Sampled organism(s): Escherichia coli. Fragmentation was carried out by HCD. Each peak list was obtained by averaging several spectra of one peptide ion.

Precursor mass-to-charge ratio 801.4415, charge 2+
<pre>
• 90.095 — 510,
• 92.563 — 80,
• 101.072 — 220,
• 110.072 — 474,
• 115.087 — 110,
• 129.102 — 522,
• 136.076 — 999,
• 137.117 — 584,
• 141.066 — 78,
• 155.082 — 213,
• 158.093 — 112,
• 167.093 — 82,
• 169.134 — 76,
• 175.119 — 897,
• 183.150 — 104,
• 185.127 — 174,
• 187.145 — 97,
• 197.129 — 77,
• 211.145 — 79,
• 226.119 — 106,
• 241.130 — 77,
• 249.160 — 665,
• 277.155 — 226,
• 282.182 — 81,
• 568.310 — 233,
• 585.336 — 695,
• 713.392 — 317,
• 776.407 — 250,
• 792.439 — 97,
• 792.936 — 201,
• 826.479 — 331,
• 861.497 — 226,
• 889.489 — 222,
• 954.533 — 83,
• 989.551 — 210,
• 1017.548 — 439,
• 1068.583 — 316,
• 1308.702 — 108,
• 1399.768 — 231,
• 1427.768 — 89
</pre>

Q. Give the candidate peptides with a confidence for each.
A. YLTRNQIQPIAER
Probability: 99%

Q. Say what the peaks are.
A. imm Y at 136.076; y1 at 175.119; y5 at 585.336; a2 at 249.160; b8 at 1017.548; y7 at 826.479; y6 at 713.392; y9 at 1068.583; b6 at 776.407; y5-NH3 at 568.310; a12 at 1399.768; b2 at 277.155; a7 at 861.497; b7 at 889.489; imm Q at 101.072; a8 at 989.551; parent-NH3 2+ at 792.936; internal IA at 185.127; y1-NH3 at 158.093; y11-NH3 at 1308.702; internal QP at 226.119; internal PI-CO at 183.150; parent-H2O 2+ at 792.439; b12 at 1427.768; y8 at 954.533; internal PIA at 282.182; internal PI at 211.145

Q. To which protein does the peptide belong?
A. Lactose operon repressor (lacI, P03023), residues 204 to 216.

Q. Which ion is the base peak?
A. m/z 136.076 is due to imm Y, that is, the immonium ion of tyrosine.